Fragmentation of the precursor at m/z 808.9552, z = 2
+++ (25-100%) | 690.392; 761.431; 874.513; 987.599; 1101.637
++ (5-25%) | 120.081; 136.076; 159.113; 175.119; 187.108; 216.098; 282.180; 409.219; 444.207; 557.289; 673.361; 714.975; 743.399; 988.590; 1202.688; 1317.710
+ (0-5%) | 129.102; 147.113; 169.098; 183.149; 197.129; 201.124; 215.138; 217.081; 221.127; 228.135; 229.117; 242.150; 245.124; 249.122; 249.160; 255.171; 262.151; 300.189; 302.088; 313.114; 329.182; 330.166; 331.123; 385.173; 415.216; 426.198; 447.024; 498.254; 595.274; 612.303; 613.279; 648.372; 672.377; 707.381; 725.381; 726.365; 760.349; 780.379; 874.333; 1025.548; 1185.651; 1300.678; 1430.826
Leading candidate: SVLDTNLLAPAIFSR
Certainty: very strong
Mods: none
Chemical formula: C73H121N19O22
Precursor error: +1.5 ppm
Share of listed intensity explained: 87%
Protein's organism: Apis mellifera
Precursor neutral mass: 1615.896 Da
Residues the ladder does not order: S1-V2, P10-I12
Marked peaks: 120.081 is Imm-F; 159.113 is a2; 169.098 is b2-H2O; 175.119 is y1; 187.108 is b2; 201.124 is int LD-CO; 216.098 is int TN; 217.081 is int DT; 228.135 is int NL; 229.117 is int LD; 245.124 is y2-NH3; 262.151 is y2; 282.180 is b3-H2O; 300.189 is b3; 313.114 is int DTN-H2O; 329.182 is int TNL; 330.166 is int LDT; 331.123 is int DTN; 409.219 is y3; 415.216 is b4; 444.207 is int LDTN; 498.254 is b5-H2O; 612.303 is b6-H2O; 613.279 is b6-NH3; 672.377 is y6-H2O; 673.361 is y6-NH3; 690.392 is y6; 707.381 is y13-NH3 2+; 725.381 is b7-H2O; 726.365 is b7-NH3; 743.399 is b7; 761.431 is y7; 874.513 is y8; 987.599 is y9; 1101.637 is y10; 1185.651 is y11-NH3; 1202.688 is y11; 1300.678 is y12-NH3; 1317.710 is y12

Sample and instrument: The sample derives from Apis mellifera. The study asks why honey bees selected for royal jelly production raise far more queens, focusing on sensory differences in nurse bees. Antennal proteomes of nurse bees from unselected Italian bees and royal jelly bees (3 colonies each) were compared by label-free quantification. Proteins were cut into peptides with trypsin. Which instrument? Q Exactive.